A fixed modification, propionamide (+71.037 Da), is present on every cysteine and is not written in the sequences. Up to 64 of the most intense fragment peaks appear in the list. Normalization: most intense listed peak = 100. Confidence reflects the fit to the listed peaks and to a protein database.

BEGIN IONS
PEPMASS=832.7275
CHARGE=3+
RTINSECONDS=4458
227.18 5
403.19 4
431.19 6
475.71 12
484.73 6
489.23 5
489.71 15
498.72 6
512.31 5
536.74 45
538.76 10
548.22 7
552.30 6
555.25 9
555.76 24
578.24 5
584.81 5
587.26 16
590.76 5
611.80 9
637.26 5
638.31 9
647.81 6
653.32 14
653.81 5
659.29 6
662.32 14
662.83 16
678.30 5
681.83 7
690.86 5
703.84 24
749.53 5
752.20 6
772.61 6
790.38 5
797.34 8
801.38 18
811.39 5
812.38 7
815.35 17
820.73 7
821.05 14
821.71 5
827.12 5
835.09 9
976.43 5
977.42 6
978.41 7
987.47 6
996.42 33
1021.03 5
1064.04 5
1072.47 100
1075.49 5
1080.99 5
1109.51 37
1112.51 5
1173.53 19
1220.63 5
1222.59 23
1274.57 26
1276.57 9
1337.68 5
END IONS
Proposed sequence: LHFSCSSYLITTPCYSDAFAK (0.90)
Modifications: only the fixed ones
Chemical formula: C113H166N26O34S2
Error: +4.2 ppm
Share of listed intensity explained: 63%
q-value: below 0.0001
Organism: Homo sapiens
Neutral mass: 2495.161 Da
Residues whose order the peaks leave open: L1-C5, S6-Y8, P13-C14, S16-K21
Peak annotations:
y(6)	638.31
y(7)	801.38
y(9)	1072.47
y(9)++	536.74
y(10)	1173.53
y(10)++	587.26
y(11)	1274.57
b(5)	659.29
b(8)	996.42
b(8)++	498.72
b(9)	1109.51
b(9)++	555.25
b(10)	1222.59
b(10)++	611.80
b(11)++	662.32
b(7)-H2O	815.35
b(8)-H2O	978.41
b(8)-H2O++	489.71
b(11)-H2O++	653.32
b(12)-H2O++	703.84
internal LI	227.18
b(11)++ 13C	662.83

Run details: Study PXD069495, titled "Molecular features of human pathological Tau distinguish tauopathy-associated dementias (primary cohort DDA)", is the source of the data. The specimen is from Homo sapiens. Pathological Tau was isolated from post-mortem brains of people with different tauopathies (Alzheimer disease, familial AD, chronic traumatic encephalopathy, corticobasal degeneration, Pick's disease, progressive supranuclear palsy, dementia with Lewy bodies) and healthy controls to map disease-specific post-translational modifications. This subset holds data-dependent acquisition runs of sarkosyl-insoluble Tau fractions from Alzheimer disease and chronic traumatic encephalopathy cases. The protease here was trypsin. Source instrument: timsTOF Pro.